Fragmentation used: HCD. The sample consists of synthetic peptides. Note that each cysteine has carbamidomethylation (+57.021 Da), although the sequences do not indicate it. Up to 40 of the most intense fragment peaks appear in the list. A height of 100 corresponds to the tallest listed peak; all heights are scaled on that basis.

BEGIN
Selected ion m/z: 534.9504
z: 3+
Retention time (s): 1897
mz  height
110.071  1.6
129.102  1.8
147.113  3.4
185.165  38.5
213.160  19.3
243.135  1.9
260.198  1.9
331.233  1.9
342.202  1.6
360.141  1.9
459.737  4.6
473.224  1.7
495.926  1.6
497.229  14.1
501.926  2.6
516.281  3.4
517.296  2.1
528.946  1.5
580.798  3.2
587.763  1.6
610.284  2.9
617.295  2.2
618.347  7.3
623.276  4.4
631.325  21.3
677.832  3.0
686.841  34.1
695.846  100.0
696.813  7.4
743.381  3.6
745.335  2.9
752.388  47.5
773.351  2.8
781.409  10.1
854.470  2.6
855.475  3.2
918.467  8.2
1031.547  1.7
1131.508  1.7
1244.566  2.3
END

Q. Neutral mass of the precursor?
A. Using (m/z − 1.00728) × 3, the mass is 1601.829 Da.

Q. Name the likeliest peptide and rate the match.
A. VLETELHYTGEALK
Estimated confidence: 0.99

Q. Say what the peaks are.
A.
  695.846 y12++
  752.388 y13++
  185.165 a2
  686.841 y12-H2O++
  631.325 y11++
  213.160 b2
  781.409 y7
  918.467 y8
  618.347 y6
  459.737 y8++
  743.381 y13-H2O++
  516.281 y9++
  147.113 y1
  580.798 y10++
  501.926 y13+++
  517.296 y5
  243.135 LE internal
  360.141 ETE internal
  260.198 y2
  331.233 y3
  129.102 y1-H2O
  1031.547 y9
  473.224 LETE internal
  342.202 b3
  110.071 imm H
  528.946 prec-H2O+++